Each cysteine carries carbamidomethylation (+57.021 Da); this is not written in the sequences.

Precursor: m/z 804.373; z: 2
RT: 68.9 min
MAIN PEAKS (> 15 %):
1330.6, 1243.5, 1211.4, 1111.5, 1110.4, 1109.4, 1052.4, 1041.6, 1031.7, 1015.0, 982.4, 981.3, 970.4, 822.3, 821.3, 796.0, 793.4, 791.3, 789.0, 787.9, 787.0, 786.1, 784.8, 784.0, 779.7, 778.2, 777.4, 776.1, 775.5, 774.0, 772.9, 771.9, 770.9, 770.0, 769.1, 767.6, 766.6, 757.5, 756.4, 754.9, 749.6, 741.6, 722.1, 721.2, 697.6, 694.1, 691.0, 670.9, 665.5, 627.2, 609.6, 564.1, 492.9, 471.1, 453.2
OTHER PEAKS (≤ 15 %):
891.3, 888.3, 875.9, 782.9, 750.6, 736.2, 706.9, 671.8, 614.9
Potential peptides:
1) YDGYGACPILTSYK: firm
PTMs: only the fixed ones
Explained intensity: 36%
Bonds covered: 7 of 13
Observed mass: 1606.731 Da
Peak annotations: 787.0 is b7, 1110.4 is b10, 769.1 is b7-H2O, 665.5 is y12^2+, 981.3 is y8, 1109.4 is y10, 821.3 is y7, 982.4 is y8 M+1, 770.0 is b7-H2O M+1, 1052.4 is y9, 627.2 is b6, 787.9 is b7 M+1, 1211.4 is b11, 471.1 is a4, 1111.5 is b10 M+1

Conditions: Material from Pieris rapae rapae was analysed. Conditions of this sample: health: wild-caught adult male. Digest: trypsin. Measured on Orbitrap Fusion Lumos (CID). Fragments were measured at unit resolution, so match them within 0.5 m/z.